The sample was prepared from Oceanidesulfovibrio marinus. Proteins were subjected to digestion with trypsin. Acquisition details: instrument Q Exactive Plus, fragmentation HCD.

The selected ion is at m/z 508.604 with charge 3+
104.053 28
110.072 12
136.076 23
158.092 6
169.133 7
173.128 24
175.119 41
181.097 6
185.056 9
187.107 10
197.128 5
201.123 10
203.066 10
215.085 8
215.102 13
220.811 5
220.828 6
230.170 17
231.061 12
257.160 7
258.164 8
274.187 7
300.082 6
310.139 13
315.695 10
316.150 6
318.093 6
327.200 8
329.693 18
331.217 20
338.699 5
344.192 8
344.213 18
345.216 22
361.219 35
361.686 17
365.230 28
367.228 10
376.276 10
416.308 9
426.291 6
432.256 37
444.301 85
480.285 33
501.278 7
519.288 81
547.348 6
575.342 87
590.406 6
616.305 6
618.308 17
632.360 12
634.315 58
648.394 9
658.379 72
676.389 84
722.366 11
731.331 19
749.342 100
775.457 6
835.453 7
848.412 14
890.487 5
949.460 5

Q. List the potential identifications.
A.
#1 (tmt)-TIMTVDDSASVR: 0.99

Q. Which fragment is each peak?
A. 175.119 (y1+) | 274.187 (y2+) | 361.219 (y3+) | 432.256 (y4+) | 519.288 (y5+) | 634.315 (y6+) | 749.342 (y7+) | 848.412 (y8+) | 949.460 (y9+) | 331.217 (b1+) | 444.301 (b2+) | 575.342 (b3+) | 676.389 (b4+) | 775.457 (b5+) | 890.487 (b6+) | 158.092 (y1-NH3+) | 257.160 (y2-NH3+) | 344.192 (y3-NH3+) | 501.278 (y5-H2O+) | 616.305 (y6-H2O+) | 731.331 (y7-H2O+) | 426.291 (b2-H2O+) | 658.379 (b4-H2O+) | 416.308 (a2+) | 547.348 (a3+) | 648.394 (a4+) | 173.128 (TV-CO internal) | 185.056 (DS-H2O internal) | 187.107 (SV internal) | 201.123 (TV internal) | 203.066 (DS internal) | 215.102 (VD internal) | 231.061 (DD internal) | 300.082 (DDS-H2O internal) | 316.150 (TVD internal) | 318.093 (DDS internal) | 104.053 (imm. M) | 230.170 (intact tag)

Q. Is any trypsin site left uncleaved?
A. There are none.